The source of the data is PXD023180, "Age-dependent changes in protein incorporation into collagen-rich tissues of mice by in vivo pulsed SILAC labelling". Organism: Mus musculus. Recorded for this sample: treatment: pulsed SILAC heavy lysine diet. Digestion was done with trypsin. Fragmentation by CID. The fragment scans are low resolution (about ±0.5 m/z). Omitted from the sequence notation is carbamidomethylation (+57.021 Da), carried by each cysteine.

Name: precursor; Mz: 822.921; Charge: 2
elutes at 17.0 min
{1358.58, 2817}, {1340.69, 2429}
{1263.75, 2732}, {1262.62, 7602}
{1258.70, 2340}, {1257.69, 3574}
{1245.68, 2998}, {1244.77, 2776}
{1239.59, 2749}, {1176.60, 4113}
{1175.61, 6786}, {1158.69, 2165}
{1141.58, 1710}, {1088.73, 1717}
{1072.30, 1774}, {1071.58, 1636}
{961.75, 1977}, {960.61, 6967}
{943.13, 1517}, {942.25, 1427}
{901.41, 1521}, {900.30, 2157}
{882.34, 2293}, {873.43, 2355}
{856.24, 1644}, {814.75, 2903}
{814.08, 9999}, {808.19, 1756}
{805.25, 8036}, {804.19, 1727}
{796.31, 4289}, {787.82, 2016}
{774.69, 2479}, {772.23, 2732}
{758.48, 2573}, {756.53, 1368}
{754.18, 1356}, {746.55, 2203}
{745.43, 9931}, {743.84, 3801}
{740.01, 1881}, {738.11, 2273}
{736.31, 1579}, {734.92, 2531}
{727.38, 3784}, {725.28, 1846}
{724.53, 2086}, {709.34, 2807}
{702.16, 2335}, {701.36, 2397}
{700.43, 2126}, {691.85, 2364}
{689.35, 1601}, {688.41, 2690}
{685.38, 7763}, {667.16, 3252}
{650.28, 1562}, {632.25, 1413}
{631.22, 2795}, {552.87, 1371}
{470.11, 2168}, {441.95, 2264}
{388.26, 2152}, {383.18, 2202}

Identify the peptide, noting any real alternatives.
ASSHSSQSQGGGSVTK[+6.0201]K[+6.0201]
Certainty: firm, 99%

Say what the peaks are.
814.08,p-18^2+
745.43,y8
685.38,b7
1262.62,y13
960.61,y10
1175.61,y12
1176.60,y12 isotope
743.84,y15^2+
667.16,b7-18
1358.58,b15
1239.59,b14-18
772.23,b8
1263.75,y13 isotope
688.41,y7
873.43,y9
882.34,b9-18
746.55,y8 isotope
383.18,b4
470.11,b5
900.30,b9
388.26,y3
700.43,y14^2+
961.75,y10 isotope
1088.73,y11
901.41,b9 isotope

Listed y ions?
y3, y7, y8, y9, y10, y11, y12, y13, y14 and y15.

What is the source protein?
Prelamin-A/C (Lmna, P48678), residues 402 to 418.

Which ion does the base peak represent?
The signal at m/z 814.08 corresponds to p-18^2+, namely the whole peptide after loss of water.

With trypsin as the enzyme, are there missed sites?
None.